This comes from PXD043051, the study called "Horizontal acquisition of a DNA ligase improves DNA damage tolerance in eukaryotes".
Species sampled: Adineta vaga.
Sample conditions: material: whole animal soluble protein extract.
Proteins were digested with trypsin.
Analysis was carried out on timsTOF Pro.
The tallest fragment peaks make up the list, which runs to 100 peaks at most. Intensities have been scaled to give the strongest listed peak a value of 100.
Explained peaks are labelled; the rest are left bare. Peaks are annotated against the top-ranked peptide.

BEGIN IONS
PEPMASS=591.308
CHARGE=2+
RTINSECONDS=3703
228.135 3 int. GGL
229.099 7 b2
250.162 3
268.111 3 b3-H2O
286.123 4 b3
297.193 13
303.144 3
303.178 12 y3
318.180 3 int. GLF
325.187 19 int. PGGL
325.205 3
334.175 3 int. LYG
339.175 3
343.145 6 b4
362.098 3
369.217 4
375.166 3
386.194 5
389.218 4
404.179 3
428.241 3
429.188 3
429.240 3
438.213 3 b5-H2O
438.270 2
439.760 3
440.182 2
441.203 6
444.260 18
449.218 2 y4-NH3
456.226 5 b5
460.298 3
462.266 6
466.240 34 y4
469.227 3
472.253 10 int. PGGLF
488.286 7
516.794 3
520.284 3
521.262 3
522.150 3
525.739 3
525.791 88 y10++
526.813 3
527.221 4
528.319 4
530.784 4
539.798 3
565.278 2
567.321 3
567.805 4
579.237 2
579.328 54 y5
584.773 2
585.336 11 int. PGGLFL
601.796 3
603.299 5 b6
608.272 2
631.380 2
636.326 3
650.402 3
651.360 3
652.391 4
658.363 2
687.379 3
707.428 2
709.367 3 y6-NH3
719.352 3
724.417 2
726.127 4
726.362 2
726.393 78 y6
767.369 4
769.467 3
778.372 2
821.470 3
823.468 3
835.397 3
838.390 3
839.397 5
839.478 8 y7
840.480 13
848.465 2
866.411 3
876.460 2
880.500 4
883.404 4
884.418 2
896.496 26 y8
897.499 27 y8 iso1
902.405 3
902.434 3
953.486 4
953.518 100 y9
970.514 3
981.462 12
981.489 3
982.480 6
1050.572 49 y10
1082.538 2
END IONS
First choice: MPGGLFLYGAR (confident)
PTMs: none
Chemical formula: C55H84N14O13S
Calculated monoisotopic mass: 1180.6063 Da
Matched intensity: 66%
Stretches of unproven order: G9-R11